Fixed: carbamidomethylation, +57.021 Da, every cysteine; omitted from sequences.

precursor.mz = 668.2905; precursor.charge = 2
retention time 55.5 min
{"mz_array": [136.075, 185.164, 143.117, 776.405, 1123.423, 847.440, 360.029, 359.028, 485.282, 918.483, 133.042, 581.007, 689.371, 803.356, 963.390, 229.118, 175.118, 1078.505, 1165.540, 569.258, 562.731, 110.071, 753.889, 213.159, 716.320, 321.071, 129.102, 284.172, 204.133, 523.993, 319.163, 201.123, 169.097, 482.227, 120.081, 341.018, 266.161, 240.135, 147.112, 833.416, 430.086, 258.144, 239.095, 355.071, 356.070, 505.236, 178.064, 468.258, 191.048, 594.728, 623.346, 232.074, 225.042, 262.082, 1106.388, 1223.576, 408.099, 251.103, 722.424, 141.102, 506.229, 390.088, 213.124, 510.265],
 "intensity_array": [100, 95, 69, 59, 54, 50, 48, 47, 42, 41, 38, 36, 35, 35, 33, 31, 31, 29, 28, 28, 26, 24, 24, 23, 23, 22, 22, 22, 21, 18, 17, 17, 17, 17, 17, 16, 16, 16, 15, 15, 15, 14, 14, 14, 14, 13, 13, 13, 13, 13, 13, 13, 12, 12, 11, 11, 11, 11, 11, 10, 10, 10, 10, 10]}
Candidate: VICCSFSYDGK
Confidence: almost certain
Modified residues: only the fixed ones; Theoretical neutral mass: 1334.5635 Da; Error: +2.2 ppm; Measured neutral mass: 1334.566 Da
Peak labels:
147.11 y1
204.13 y2
319.16 y3
482.23 y4
569.26 y5
716.32 y6
803.36 y7
963.39 y8
1123.42 y9
213.16 b2
129.10 y1-H2O
1106.39 y9-NH3
185.16 a2
390.09 int CCS-H2O
408.10 int CCS
120.08 F immonium
133.04 C(cam) immonium
136.08 Y immonium

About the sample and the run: The sample originates from Arabidopsis thaliana. Recorded for this sample: genotype: PRR9:PRR9-GFP transgenic; material: seedlings; treatment: blue light 40 µmol m-2 s-1; time: 5 h blue light from ZT0 (ZT5); medium: MS medium with 3% sucrose; extract: GFP-Trap immunoprecipitation of PRR9-GFP, on-bead trypsin digest. The peptides come from proteins digested with trypsin. Note that the data were acquired on Orbitrap Fusion Lumos with HCD fragmentation.